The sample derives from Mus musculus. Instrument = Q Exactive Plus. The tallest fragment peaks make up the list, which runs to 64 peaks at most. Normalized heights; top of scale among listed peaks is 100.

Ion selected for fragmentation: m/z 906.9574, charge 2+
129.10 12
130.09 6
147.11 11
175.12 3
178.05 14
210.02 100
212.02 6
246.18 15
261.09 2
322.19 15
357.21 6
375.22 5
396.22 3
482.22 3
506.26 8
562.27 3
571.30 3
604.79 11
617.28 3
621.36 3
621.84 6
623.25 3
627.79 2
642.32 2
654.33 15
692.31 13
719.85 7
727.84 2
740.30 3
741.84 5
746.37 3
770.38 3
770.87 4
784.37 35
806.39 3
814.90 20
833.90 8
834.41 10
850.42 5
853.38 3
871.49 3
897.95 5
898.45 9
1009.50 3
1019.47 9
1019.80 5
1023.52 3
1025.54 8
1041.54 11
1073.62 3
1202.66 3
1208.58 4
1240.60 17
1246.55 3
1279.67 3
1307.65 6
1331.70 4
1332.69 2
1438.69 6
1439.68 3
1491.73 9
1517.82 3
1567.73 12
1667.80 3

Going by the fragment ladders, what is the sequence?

Converting the precursor at m/z 906.9574 (2+) to neutral mass gives 1811.900 Da.

y series | from C-terminus | start H2O + H+ (19.018):
y1 147.11: +128.09 = K
y2 246.18: +99.07 = V
y3 375.22: +129.04 = E
y4 506.26: +131.04 = M
y ion 1073.62: +567.36 = a gap (residues unknown)
y ion 1202.66: +129.04 = E
y ion 1331.70: +129.04 = E
y ion 1491.73: +160.03 = C(+57.02)
Last y ion to MH+: 321.18 = a gap (residues unknown)

In the b series, reading runs from the N-terminus and begins at a proton (1.007):
b ion 322.19: +321.18 = a gap (residues unknown)
b ion 482.22: +160.03 = C(+57.02)
b ion 740.30: +258.08 = tentatively E + E
b ion 853.38: +113.08 = L/I
b ion 1009.50: +156.12 = R
b ion 1208.58: +199.08 = a gap that fits A + Q (order open)
b ion 1307.65: +99.07 = V
b ion 1438.69: +131.04 = M
b ion 1567.73: +129.04 = E
Delta (MH+ - H2O - last b): 227.17 = a gap that fits K + V (order open)

What the steps support is [gap 321.18]C[Carbamidomethyl]EELR[gap 199.08]VMEVK; they leave the rest open. Leu and Ile weigh the same, so both are written L.

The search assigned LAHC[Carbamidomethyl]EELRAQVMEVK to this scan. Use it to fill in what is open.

321.18 Da is LAH, whose residues add up to 321.180.
199.08 Da is AQ, whose residues add up to 199.096.
Total: 1811.902 Da calculated, 1811.900 Da from the precursor.

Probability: 99%
Fragment ions:
129.10 y1-H2O
130.09 y1-NH3
147.11 y1
246.18 y2
261.09 int ME
322.19 b3
357.21 y3-H2O
375.22 y3
482.22 b4
506.26 y4
604.79 b10++
654.33 b11++
719.85 b12++
740.30 b6
746.37 y12++
784.37 b13++
814.90 y13++
833.90 b14++
834.41 b14++ isotope
850.42 y14++
853.38 b7
897.95 precursor-H2O++
898.45 precursor-NH3++
1009.50 b8
1073.62 y9
1202.66 y10
1208.58 b10
1279.67 a11
1307.65 b11
1331.70 y11
1332.69 y11 isotope
1438.69 b12
1439.68 b12 isotope
1491.73 y12
1567.73 b13